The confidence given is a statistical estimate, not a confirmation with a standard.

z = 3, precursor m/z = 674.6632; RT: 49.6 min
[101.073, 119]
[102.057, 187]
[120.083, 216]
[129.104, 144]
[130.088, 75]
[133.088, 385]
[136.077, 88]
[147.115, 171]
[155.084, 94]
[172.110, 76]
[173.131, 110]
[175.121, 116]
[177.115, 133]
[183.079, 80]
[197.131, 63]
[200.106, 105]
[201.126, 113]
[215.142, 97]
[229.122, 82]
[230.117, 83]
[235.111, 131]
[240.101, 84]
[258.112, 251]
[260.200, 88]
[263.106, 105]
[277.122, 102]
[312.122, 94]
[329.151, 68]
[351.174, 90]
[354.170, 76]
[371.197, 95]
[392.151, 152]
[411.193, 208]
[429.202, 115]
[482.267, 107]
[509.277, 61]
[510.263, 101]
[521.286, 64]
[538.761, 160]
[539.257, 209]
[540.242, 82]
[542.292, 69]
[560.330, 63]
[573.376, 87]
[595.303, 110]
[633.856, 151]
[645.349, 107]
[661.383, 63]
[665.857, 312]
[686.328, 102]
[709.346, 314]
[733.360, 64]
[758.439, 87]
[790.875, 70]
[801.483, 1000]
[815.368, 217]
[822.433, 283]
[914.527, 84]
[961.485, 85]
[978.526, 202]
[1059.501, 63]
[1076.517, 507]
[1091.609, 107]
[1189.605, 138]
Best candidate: QAEIDFEIN[Deamidated]GNETHYLK (0.98)
Chemical formula: C89H132N22O32
Matched intensity: 40%
Bonds covered: 11 of 16
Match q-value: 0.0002
Measured neutral mass: 2020.968 Da
Assignments: 101.073 (a1); 102.057 (Imm-E); 120.083 (Imm-F); 129.104 (y1-H2O); 130.088 (y1-NH3); 136.077 (Imm-Y); 147.115 (y1); 172.110 (a2); 183.079 (b2-NH3); 200.106 (b2); 260.200 (y2); 312.122 (b3-NH3); 329.151 (b3); 392.151 (internal-DFE); 429.202 (internal-AEID); 538.761 (y9^2); 539.257 (b5-H2O); 540.242 (b5-NH3); 560.330 (y4); 595.303 (y10^2); 661.383 (y5); 686.328 (b6-H2O); 733.360 (y12^2); 790.875 (y13^2); 815.368 (b7-H2O); 961.485 (y8); 1059.501 (y9-NH3); 1076.517 (y9); 1189.605 (y10)

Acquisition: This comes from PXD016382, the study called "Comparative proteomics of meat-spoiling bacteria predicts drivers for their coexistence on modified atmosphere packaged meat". Enzymatic digestion was performed using trypsin. These are HCD spectra acquired on Q Exactive HF-X.